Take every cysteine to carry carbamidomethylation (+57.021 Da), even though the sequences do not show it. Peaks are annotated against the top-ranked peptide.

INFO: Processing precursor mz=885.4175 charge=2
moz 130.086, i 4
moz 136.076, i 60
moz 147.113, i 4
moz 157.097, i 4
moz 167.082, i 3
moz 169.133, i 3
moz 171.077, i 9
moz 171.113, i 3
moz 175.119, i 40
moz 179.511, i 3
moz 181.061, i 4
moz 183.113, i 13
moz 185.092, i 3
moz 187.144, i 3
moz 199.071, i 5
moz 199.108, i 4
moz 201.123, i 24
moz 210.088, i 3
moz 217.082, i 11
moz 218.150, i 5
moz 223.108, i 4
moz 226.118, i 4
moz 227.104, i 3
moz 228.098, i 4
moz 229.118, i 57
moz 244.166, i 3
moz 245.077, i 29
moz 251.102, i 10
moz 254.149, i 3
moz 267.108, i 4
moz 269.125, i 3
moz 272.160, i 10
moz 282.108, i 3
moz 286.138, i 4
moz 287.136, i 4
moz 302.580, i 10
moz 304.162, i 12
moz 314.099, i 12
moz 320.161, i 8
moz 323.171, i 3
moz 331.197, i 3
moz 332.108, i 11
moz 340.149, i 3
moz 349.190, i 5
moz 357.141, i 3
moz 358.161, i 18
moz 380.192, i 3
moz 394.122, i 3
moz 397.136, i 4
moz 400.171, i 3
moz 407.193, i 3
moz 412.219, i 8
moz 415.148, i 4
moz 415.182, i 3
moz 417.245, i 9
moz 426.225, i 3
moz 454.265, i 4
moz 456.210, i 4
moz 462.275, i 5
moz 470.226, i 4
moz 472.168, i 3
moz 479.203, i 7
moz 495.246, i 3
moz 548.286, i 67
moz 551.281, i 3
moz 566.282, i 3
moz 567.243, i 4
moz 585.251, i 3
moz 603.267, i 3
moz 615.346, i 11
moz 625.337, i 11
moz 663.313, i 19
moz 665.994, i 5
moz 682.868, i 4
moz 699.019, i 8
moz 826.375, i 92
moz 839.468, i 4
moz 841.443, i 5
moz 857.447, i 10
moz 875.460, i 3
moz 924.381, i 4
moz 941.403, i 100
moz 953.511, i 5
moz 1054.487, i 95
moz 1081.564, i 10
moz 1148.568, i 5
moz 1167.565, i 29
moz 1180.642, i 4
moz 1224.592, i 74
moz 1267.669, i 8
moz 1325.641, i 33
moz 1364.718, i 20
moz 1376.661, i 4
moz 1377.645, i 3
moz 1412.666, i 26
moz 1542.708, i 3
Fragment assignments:
y1 175.119
y2 304.162
y3 417.245
y4 548.286
y5 663.313
y6 826.375
y7 941.403
y8 1054.487
y9 1167.565
y10 1224.592
y11 1325.641
y12 1412.666
b2 229.118
b3 358.161
b6 603.267
y2-NH3 287.136
y7-NH3 924.381
b3-H2O 340.149
b6-H2O 585.251
a2 201.123
int GL 171.113
int ES-H2O 199.071
int ES 217.082
int DE 245.077
int TGL-H2O 254.149
int TGL 272.160
int DES-H2O 314.099
int DES 332.108
int DYD 394.122
imm Y 136.076
Potential peptides: {"LDESTGLIDYDMLER": 0.99}
Monoisotopic mass: 1768.8189 Da | Error: +0.9 ppm | Cleavages seen: 13 of 14 | Protein's organism: Cajanus cajan

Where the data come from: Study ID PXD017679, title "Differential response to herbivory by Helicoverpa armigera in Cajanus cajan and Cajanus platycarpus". Origin (species): Cajanus cajan. Leaf proteomes of pod borer susceptible Cajanus cajan and resistant wild relative Cajanus platycarpus are compared after Helicoverpa armigera herbivory. The design likely includes control and herbivore-fed leaves at time points such as 96 h. Recorded for this sample: material: leaf. Digestion: trypsin. The instrument was Q Exactive HF.